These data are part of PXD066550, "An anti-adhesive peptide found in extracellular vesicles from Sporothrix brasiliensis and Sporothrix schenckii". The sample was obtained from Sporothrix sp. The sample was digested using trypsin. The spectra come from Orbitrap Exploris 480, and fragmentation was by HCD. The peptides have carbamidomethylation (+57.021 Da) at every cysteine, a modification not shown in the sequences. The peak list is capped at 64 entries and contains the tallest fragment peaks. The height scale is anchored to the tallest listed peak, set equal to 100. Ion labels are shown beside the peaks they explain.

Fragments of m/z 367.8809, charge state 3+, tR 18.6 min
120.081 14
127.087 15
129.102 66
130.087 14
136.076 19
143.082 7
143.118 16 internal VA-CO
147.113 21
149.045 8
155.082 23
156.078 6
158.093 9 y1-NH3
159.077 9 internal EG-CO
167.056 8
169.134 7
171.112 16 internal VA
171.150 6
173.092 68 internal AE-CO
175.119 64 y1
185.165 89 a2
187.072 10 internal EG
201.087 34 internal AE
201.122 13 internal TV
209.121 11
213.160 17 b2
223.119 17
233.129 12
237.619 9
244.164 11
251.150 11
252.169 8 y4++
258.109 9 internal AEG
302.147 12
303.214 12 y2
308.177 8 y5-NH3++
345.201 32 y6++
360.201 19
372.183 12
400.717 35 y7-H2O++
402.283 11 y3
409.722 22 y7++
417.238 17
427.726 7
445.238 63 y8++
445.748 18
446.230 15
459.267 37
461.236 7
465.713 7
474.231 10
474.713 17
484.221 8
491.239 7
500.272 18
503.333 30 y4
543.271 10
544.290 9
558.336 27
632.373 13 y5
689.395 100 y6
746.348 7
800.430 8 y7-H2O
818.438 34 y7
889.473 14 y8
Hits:
1) LVAEGETVKR	0.99
Mods: none
Error: +1.7 ppm
Explained intensity: 58%
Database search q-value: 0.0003
Order not shown by the fragments: L1-V2